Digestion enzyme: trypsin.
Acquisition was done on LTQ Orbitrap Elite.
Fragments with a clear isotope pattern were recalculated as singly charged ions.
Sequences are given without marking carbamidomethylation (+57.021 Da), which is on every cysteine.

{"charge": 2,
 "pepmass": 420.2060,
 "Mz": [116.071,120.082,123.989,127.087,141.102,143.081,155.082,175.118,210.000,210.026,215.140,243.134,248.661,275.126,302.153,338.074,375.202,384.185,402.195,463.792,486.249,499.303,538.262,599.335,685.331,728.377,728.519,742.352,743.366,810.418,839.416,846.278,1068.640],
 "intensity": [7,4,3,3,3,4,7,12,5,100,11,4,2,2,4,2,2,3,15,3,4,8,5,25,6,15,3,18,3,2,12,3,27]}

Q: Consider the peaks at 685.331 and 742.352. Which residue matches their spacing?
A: A gap of 57.021 fits glycine (G), residue mass 57.021.

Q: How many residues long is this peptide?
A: Residue count: 7.

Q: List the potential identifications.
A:
#1 PGFYAER | high, 99%

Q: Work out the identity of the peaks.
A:
120.082,immonium F
127.087,a2
155.082,b2
175.118,y1
302.153,b3
375.202,y3
538.262,y4
685.331,y5
742.352,y6

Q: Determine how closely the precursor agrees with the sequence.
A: With a calculated m/z of 420.2060, the error comes to +0.1 ppm.

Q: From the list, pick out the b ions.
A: b2 and b3.

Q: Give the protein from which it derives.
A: Phosphatidylinositol 4-phosphate 5-kinase type-1 alpha (PIP5K1A, Q99755), residues 434 to 440.